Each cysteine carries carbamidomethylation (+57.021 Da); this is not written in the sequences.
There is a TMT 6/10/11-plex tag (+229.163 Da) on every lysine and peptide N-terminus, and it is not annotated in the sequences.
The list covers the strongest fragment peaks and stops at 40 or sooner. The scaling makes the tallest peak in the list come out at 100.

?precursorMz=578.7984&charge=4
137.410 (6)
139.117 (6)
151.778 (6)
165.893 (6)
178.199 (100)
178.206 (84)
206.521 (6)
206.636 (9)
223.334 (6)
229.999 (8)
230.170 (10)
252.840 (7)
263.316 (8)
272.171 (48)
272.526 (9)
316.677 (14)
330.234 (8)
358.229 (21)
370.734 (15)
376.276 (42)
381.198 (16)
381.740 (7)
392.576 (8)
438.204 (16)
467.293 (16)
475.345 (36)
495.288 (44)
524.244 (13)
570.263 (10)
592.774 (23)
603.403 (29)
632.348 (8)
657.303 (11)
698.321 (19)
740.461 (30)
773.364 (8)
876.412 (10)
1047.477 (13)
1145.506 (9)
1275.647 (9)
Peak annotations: 376.28 = y1 +K, 475.35 = y2 +V, 603.40 = y3 +Q, 740.46 = y4 +H, 370.73 = y4^2+, 358.23 = b1 +Q, 495.29 = b2 +H, 632.35 = b3 +H, 316.68 = b3^2+, 381.20 = b4^2+ +E, 876.41 = b5 +D, 1047.48 = b7 +GN, 524.24 = b7^2+, 592.77 = b8^2+ +H, 438.20 = b9^3+ +Q, 330.23 = a1, 467.29 = a2, 230.17 = cleaved tag
Matches:
  QHHEDGNHQM(+15.99)LHQVK, probability 99%
Modifications: oxidation on M10; Monoisotopic mass: 2311.1646 Da; Intensity explained: 48%; Source protein: Beta-mannosidase (Manba, Q8K2I4); Protein positions: 586-600; Measured neutral mass: 2311.164 Da

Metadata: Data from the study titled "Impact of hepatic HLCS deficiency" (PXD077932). Taxon: Mus musculus. Recorded for this sample: run type: fraction series; material: liver; genotype: Hlcs floxed; time: 24 h fasted; tmt mix: eGFP-injected control and iCre-injected Hlcs liver knockout; fraction: 18. The proteins had been digested by trypsin. Acquisition details: instrument Orbitrap Fusion Lumos, fragmentation HCD.